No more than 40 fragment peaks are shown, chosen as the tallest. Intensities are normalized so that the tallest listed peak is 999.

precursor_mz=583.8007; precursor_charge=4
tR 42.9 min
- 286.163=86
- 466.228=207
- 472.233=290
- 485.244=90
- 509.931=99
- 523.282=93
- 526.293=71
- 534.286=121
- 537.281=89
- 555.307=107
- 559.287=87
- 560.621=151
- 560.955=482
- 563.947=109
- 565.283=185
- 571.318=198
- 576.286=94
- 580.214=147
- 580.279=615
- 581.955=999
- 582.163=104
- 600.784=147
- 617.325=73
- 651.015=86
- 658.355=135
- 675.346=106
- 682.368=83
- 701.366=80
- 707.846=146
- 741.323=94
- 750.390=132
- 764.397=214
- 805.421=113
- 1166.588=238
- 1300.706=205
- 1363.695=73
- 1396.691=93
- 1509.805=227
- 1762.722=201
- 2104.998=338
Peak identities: [(286.163, "y5^2+"), (472.233, "b13^3+"), (509.931, "b14^3+"), (571.318, "y5"), (600.784, "b11^2+"), (658.355, "y6"), (707.846, "b13^2+"), (764.397, "b14^2+"), (805.421, "y7"), (1166.588, "prec^2+"), (1396.691, "b13-H2O")]
Best candidate: [+42.0106]-SRGSSAGFDRHITIFSPEGRL (prob. 0.90)
Mods: acetylation on the N-terminus
Precursor error: +0.7 ppm
Matched intensity: 24%
Species: Camelus dromedarius
Observed mass: 2331.174 Da
Stretches of unproven order: S1-H11, I12-T13, P17-L21

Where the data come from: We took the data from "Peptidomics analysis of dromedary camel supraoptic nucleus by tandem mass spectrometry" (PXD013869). The origin of the sample is Camelus dromedarius. Experimental condition: run type: fraction series; material: supraoptic nucleus; setting: summer; extract: aqueous 2,5-dihydroxybenzoic acid extract, C18 HPLC fraction. The peptides were analyzed without enzymatic digestion. The mass spectrometer used for acquisition was impact HD.